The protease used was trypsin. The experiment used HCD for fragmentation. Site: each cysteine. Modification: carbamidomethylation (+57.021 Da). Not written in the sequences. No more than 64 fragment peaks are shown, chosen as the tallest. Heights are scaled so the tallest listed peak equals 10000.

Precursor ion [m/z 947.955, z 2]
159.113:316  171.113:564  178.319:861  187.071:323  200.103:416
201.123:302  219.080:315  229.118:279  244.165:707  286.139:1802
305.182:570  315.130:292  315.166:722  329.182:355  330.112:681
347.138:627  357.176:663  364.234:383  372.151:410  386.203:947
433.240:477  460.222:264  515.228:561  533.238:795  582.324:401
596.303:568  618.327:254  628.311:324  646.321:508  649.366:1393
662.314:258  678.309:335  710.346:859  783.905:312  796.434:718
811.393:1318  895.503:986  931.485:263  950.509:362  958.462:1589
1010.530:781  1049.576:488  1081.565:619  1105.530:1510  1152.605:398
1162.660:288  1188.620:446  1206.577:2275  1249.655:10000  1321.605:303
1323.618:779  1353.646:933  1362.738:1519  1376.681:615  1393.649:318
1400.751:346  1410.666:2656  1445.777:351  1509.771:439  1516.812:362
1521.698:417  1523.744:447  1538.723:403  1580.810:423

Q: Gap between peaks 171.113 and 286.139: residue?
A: Measured gap 115.026 versus residue mass 115.027: a match to aspartate (D).

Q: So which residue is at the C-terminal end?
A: It is lysine (K).

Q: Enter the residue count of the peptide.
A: Length: 17 residues.

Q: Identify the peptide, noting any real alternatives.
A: GLDAQGFTFFTNYQSAK
Probability: 99%

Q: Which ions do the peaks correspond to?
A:
y3+ 305.182
y4+ 433.240
y5+ 596.303
y6+ 710.346
y7+ 811.393
y8+ 958.462
y9+ 1105.530
y10+ 1206.577
y11+ 1353.646
y12+ 1410.666
y13+ 1538.723
b2+ 171.113
b3+ 286.139
b4+ 357.176
y2-NH3+ 201.123
y12-NH3+ 1393.649
y13-NH3+ 1521.698
a4+ 329.182
int. DAQ 315.130
int. DAQG 372.151
Probable second peptide in the scan: SVQAM[+15.9949]LPAADVFPYTIR [z=2] - b3+ 315.166, b4+ 386.203, b5+ 533.238, b6+ 646.321, y5+ 649.366, y6+ 796.434, y7+ 895.503, y8+ 1010.530, y9+ 1081.565, y10+ 1152.605, y11+ 1249.655, y12+ 1362.738, y13+ 1509.771, y14+ 1580.810